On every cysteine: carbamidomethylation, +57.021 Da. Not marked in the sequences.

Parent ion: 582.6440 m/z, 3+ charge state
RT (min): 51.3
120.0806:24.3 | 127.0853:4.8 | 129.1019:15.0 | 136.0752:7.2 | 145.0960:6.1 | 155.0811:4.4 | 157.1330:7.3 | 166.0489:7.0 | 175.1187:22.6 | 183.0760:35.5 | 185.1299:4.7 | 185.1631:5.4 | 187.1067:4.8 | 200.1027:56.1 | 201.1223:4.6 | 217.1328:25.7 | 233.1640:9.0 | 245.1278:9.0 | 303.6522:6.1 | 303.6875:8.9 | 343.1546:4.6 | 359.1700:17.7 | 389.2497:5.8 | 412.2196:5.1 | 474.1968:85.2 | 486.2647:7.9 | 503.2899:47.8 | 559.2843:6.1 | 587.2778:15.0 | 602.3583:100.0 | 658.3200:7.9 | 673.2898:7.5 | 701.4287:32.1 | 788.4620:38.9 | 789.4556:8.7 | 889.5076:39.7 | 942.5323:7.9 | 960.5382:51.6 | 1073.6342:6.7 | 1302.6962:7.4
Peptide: AQPFNDIASTVVNTLR (prob. 98%)
PTMs: none
Error: -0.4 ppm
Cleavages seen: 10 of 15
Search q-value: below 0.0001
Measured neutral mass: 1744.910 Da
Order not shown by the fragments: A1-Q2, P3-F4, N5-D6, S9-T10, T14-L15
Peak labels: [(120.0806, "imm(F)"), (157.1330, "int(IA-CO)"), (175.1187, "y1"), (183.0760, "b2-NH3"), (185.1299, "int(IA)"), (200.1027, "b2"), (201.1223, "int(TV)"), (217.1328, "int(PF-CO)"), (245.1278, "int(PF)"), (359.1700, "int(PFN)"), (389.2497, "y3"), (474.1968, "int(PFND)"), (486.2647, "y4-NH3"), (503.2899, "y4"), (587.2778, "int(PFNDI)"), (602.3583, "y5"), (658.3200, "int(PFNDIA)"), (673.2898, "b6"), (701.4287, "y6"), (889.5076, "y8"), (942.5323, "y9-H2O"), (960.5382, "y9"), (1073.6342, "y10"), (1302.6962, "y12")]

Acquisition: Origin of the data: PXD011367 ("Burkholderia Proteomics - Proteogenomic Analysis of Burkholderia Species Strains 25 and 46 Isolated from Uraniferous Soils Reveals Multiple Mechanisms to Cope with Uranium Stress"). Sampled organism(s): Burkholderia sp. H5.7(2011). Sample details: strain: SRS-46; genome: SAMN08567954; material: cells; treatment: uranyl nitrate; dose: 1000 µM uranium; time: 1 day; medium: 4 M medium with 0.04% yeast extract. For digestion, trypsin was used. MS instrument: Q Exactive.